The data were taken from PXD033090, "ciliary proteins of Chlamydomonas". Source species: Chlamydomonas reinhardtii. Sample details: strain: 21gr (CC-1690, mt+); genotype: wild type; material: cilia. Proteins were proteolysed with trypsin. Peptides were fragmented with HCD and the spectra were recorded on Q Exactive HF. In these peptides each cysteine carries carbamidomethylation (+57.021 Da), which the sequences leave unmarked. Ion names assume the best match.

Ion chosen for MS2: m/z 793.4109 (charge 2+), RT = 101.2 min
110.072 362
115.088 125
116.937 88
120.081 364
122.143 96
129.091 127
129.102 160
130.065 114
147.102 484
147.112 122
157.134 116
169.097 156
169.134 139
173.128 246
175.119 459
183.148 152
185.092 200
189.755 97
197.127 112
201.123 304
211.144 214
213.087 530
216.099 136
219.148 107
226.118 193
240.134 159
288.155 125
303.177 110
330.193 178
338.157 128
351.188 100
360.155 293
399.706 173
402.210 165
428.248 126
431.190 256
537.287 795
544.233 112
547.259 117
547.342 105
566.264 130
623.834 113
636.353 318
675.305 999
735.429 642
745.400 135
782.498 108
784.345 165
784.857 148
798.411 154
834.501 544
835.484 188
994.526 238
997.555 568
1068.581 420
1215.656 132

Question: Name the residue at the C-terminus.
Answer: R = arginine.

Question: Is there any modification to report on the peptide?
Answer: No.

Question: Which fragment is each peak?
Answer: 175.119: y1, 303.177: y3, 537.287: y5, 636.353: y6, 735.429: y7, 834.501: y8, 997.555: y9, 1068.581: y10, 1215.656: y11, 360.155: int. PDF, 431.190: int. PDFA, 110.072: Imm-H, 120.081: Imm-F

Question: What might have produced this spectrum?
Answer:
1. ASPDFAYVVVPHAGR, probability 99%